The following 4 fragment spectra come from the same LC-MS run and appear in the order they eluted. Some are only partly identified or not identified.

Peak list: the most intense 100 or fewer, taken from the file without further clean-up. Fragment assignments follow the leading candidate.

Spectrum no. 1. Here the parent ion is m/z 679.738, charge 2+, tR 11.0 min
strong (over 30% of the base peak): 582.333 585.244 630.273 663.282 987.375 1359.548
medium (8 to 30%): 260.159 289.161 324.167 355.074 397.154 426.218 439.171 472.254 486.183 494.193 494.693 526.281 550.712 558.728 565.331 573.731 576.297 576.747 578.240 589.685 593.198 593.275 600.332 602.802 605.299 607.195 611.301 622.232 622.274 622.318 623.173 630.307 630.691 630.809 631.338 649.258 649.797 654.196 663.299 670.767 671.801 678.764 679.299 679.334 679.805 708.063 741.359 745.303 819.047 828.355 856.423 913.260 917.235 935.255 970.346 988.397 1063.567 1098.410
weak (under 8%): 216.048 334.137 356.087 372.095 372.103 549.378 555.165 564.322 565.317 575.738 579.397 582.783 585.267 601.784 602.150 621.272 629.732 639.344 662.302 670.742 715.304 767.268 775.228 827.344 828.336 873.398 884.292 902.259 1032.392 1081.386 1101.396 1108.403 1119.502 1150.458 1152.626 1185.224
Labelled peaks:
- 585.244: y4
- 827.344: y6 +NQ
- 987.375: y7 +C(+57.02)
- 494.193: y7^2
- 372.095: b2 +Y(+79.97)Q
- 970.346: y7-17
- 1098.410: y8-17
- 917.235: b6-17
- 494.693: y7^2 iso1
Putative peptide: Y(+79.97)QC(+57.02)NQC(+57.02)SYR (confidence 90%)
PTMs: phosphorylation on Y1, carbamidomethylation on C3 and carbamidomethylation on C6; Formula: C51H76N17O21PS2; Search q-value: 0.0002

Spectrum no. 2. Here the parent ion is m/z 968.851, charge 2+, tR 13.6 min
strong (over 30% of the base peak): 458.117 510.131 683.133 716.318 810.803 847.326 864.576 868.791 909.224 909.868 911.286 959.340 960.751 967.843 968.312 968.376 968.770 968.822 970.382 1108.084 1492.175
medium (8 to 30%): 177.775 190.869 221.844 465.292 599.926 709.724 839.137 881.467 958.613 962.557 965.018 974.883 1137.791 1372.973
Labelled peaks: nothing assigned
Putative peptide: ETY(+79.97)EEDREY(+79.97)ESQAK (confidence 25%); ET(+79.97)Y(+79.97)EEDREYESQAK (confidence 15%); ETY(+79.97)EEDREYES(+79.97)QAK (confidence 10%); ETYEEDREY(+79.97)ES(+79.97)QAK (confidence 5%)

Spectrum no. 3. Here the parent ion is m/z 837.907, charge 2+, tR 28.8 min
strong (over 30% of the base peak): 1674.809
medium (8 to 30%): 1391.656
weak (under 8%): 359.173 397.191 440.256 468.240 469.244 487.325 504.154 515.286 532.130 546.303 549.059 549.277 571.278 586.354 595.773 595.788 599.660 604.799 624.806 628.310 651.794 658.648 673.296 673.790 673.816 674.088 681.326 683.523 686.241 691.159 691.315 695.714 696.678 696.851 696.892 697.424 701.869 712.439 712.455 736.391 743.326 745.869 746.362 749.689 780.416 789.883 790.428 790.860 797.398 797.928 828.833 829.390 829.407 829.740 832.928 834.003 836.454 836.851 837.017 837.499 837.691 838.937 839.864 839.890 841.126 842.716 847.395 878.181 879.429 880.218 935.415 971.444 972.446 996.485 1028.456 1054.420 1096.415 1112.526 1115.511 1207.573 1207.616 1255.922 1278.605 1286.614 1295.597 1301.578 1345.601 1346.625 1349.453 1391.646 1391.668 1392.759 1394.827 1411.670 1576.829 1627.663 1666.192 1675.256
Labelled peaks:
- 487.325: y4
- 712.439: y6 +PQ
- 879.429: y7 +S(+79.97)
- 1207.573: y11
- 1391.656: y13 +PS
- 745.869: y14^2 +V
- 468.240: b5
- 1301.578: b13
- 595.773: y11-17^2
- 1392.759: y14-98
- 829.390: prec-17^2
- 1674.809: prec
- 469.244: b5 iso1
Putative peptide: SPVPSPGSSS(+79.97)PQLQVK (confidence 55%); SPVPSPGSS(+79.97)SPQLQVK (confidence 20%); SPVPSPGS(+79.97)SSPQLQVK (confidence 15%)

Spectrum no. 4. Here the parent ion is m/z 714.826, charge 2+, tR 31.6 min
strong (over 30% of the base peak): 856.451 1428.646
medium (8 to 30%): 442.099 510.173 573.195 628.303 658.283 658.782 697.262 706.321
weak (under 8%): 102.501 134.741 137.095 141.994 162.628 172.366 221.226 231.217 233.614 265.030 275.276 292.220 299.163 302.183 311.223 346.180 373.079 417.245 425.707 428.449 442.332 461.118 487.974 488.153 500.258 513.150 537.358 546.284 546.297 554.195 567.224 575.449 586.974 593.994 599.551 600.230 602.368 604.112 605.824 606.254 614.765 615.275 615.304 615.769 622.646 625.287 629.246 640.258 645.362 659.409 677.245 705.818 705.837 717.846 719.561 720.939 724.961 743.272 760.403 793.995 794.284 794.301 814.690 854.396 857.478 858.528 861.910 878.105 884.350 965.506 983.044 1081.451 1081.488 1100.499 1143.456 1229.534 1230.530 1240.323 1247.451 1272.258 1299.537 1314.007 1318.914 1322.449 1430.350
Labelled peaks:
- 417.245: y3 +ELR
- 546.284: y4 +E
- 645.362: y5 +V
- 856.451: y7 +PN
- 614.765: y9^2 +EY(+79.97)
- 658.283: y10^2 +S
- 573.195: b4
- 606.254: y9-17^2
- 705.818: prec-18^2
- 1428.646: prec
- 658.782: y10^2 iso1
Putative peptide: LSEY(+79.97)PNVEELR (confidence 98%)
PTMs: phosphorylation on Y4; Formula: C59H94N15O24P

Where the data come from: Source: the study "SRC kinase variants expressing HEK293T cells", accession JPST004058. In terms of species, the sample is from Homo sapiens. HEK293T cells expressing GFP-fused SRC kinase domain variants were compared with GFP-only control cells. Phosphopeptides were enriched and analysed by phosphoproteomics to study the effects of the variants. Recorded for this sample: strain: HEK293T; material: cell lysate; extract: TiO2 phosphopeptide enrichment. Peptides were produced with trypsin as the protease.